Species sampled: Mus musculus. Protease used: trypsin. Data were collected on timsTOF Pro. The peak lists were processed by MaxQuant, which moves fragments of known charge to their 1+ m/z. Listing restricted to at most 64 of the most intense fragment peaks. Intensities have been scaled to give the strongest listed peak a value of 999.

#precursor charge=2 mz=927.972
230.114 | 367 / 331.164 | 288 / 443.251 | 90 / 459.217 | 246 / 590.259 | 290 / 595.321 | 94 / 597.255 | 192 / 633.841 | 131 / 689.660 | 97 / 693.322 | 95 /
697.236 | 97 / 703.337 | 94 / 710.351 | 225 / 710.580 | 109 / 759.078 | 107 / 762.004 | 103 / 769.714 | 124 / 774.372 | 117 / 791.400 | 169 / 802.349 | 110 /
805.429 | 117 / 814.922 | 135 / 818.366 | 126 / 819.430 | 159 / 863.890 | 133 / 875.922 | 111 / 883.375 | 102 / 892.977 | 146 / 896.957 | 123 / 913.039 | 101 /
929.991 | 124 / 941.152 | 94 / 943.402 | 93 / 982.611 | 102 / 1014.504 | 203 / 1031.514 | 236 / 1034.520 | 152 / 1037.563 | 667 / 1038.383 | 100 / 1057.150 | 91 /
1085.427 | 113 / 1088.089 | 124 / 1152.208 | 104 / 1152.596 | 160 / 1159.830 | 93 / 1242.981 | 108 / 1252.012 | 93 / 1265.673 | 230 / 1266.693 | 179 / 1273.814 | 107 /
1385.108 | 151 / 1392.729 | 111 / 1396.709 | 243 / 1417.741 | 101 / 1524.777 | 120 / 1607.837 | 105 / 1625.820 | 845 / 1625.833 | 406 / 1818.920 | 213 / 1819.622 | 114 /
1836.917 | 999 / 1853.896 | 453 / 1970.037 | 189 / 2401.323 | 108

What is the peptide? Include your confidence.
DPAQGQLLK(+86.04)DLMQTPN
Reliability: 90%

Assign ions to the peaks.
[(230.114, "y2"), (331.164, "y3"), (443.251, "int LK(+86.04)D"), (459.217, "y4"), (590.259, "y5"), (595.321, "int PAQGQL"), (597.255, "b6"), (693.322, "b7-NH3"), (703.337, "y6"), (710.351, "b7"), (805.429, "b8-H2O"), (818.366, "y7"), (1014.504, "y8-H2O"), (1037.563, "b9"), (1152.596, "b10"), (1265.673, "b11"), (1396.709, "b12"), (1524.777, "b13"), (1607.837, "b14-H2O"), (1625.820, "b14")]

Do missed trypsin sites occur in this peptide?
Missed sites: 0.